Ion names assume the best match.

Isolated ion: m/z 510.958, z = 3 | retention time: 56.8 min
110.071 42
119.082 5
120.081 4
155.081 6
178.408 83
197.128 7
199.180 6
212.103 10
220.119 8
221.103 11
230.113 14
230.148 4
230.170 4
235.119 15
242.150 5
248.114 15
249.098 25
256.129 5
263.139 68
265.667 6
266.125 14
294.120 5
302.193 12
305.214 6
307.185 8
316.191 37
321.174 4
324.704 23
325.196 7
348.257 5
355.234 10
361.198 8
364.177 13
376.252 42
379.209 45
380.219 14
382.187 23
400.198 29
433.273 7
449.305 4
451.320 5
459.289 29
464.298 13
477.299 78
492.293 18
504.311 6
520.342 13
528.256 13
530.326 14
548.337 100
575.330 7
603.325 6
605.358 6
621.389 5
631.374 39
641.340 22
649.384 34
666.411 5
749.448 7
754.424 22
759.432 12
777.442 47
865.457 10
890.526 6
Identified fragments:
110.071 → immonium H
120.081 → immonium F
212.103 → internal TQ-H2O
230.113 → internal TQ
235.119 → internal HP
242.150 → internal QL
263.139 → y2
266.125 → internal QH
305.214 → whole tag
321.174 → y5²⁺
348.257 → a1
355.234 → internal QLL
376.252 → b1
379.209 → internal LQH
382.187 → y3-H2O
400.198 → y3
449.305 → a2
459.289 → b2-H2O
477.299 → b2
492.293 → internal LLQH
520.342 → a3
528.256 → y4
530.326 → b3-H2O
548.337 → b3
621.389 → a4
631.374 → b4-H2O
641.340 → y5
649.384 → b4
749.448 → a5
754.424 → y6
759.432 → b5-H2O
777.442 → b5
865.457 → y7-NH3
890.526 → b6
Best candidate: [TMTpro]-ATATQLLQHPF
Reliability: 99%
Chemical formula: C64[13C]7H112N16[15N]2O19
Matched intensity: 69%
Bonds covered: 9 of 10

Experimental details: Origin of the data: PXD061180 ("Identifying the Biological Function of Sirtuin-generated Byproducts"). Species: Homo sapiens. Recorded for this sample: strain: HCT116; material: cell lysate; extract: soluble fraction after 48-58 °C heat gradient; multiplexed treatments: water control, O-acetyl-ADP-ribose, ADP-ribose, nicotinamide, NAD, AMP (1 mM each). Protein digestion was performed with trypsin. Fragmentation was carried out by HCD, with Orbitrap Fusion Lumos as the instrument.